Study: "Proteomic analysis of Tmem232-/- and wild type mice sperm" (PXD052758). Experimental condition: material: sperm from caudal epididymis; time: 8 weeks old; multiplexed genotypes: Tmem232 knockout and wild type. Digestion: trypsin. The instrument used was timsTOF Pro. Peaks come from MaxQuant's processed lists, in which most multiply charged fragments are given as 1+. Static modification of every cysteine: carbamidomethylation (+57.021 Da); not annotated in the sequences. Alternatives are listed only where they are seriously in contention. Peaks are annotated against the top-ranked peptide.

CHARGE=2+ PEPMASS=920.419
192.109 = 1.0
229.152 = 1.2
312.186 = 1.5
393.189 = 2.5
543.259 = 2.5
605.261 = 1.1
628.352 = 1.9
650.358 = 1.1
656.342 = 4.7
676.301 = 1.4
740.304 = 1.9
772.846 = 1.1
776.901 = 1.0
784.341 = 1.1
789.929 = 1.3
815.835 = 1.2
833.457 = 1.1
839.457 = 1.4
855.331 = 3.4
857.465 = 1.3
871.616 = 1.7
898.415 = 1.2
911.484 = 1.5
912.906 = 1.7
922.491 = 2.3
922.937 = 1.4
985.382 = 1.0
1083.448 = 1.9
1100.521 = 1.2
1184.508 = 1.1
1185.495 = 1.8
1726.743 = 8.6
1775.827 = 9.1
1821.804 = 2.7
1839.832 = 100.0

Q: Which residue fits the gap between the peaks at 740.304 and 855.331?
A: The separation is 115.027, consistent with aspartate (D) at residue mass 115.027.

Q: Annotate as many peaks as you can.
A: p 1839.832, y15 1726.743, b6 656.342, y7 855.331, y3 393.189, b5 543.259, y6 740.304, y9 1083.448, b3 312.186, b10 1100.521, y10 1184.508

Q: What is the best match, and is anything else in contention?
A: {"IPTACITVEDAEM(ox)MSR": "95%", "IPTACITVEDAEMM(ox)SR": "5%"}
The peaks do not settle the modification site.